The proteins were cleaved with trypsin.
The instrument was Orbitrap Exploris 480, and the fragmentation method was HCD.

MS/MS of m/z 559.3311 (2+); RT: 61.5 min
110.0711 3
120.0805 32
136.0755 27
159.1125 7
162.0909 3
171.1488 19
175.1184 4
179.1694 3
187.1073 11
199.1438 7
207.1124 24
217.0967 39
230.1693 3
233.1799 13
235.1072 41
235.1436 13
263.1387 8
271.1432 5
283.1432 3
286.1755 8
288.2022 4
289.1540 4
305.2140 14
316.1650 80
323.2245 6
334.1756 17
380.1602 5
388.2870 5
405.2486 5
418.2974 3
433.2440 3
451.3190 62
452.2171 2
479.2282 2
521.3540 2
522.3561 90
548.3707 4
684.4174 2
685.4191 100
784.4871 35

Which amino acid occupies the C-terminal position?
It is lysine (K).

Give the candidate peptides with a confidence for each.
{"FSVVYAK(tmtpro)": "98%"}

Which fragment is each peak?
685.4191	y(3)
522.3561	y(2)
316.1650	b(3)-H2O
451.3190	y(1)
235.1072	b(2)
217.0967	b(2)-H2O
784.4871	y(4)
120.0805	imm(F)
136.0755	imm(Y)
207.1124	a(2)
171.1488	internal VV-CO
334.1756	b(3)
305.2140	tag ion
235.1436	internal VY-CO
187.1073	internal SV
286.1755	internal SVV
263.1387	internal VY
199.1438	internal VV
159.1125	internal SV-CO
405.2486	a(4)
433.2440	b(4)

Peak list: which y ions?
y1, y2, y3 and y4.

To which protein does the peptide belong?
Alpha-2-HS-glycoprotein (AHSG, P02765), residues 125 to 131.

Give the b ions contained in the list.
b2, b3 and b4.

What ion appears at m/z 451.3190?
The annotation at m/z 451.3190 is y(1), which stands for the last residue (K), charge 1+.